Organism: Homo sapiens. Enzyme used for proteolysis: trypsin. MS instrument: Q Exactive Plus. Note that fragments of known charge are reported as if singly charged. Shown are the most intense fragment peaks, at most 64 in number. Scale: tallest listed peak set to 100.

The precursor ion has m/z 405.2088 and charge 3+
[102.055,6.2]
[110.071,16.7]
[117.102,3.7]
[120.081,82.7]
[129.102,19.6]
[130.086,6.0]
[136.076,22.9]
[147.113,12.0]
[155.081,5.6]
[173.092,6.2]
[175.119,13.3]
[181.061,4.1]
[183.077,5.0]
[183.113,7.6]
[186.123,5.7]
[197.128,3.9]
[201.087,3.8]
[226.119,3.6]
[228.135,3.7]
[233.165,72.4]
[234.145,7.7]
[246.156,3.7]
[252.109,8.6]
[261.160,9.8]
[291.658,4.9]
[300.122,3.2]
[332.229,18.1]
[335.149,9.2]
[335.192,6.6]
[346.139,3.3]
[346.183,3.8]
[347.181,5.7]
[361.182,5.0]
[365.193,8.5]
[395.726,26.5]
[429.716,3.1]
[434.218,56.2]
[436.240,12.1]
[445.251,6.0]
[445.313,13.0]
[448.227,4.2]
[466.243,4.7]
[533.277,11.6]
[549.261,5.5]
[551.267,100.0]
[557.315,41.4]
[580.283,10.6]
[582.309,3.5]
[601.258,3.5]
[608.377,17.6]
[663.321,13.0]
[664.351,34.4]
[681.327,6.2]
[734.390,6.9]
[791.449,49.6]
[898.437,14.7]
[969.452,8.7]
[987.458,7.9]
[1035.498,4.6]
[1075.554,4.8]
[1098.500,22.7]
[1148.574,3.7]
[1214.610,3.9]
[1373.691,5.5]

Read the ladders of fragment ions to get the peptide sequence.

Precursor m/z 405.2088 at 3+ works out to 1212.605 Da neutral mass.

For the y series, read from the C-terminus and start from water plus a proton (19.018):
y1 175.119: +156.101 = R
y2 335.149: +160.030 = C(+57.02)
y3 434.218: +99.069 = V
From: last y ion; to: whole peptide (MH+); difference: 779.39 = an unassigned stretch

For the b series, read from the N-terminus and start from a proton (1.007):
b2 252.109: +251.102 = a mass that would fit H + N
b3 365.193: +113.084 = L/I
b4 466.243: +101.050 = T
b5 580.283: +114.040 = N
b6 681.327: +101.044 = T

Given the precursor mass, the b ion at 681.327 and the y ion at 434.218 break bonds that are 99.07 apart: V

Sequence with mass gaps: [251.102]LTNTVVC(+57.02)R. Leu and Ile weigh the same, so both are written L.

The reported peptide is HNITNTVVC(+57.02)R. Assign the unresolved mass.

251.102: HN, 251.102 by calculation
Total: 1212.603 Da calculated, 1212.605 Da from the precursor.

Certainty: confident, 99%
Peak assignments: 175.119 [y1], 335.149 [y2], 434.218 [y3], 252.109 [b2], 365.193 [b3], 466.243 [b4], 580.283 [b5], 681.327 [b6], 347.181 [b3-H2O], 448.227 [b4-H2O], 663.321 [b6-H2O], 110.071 [immonium H]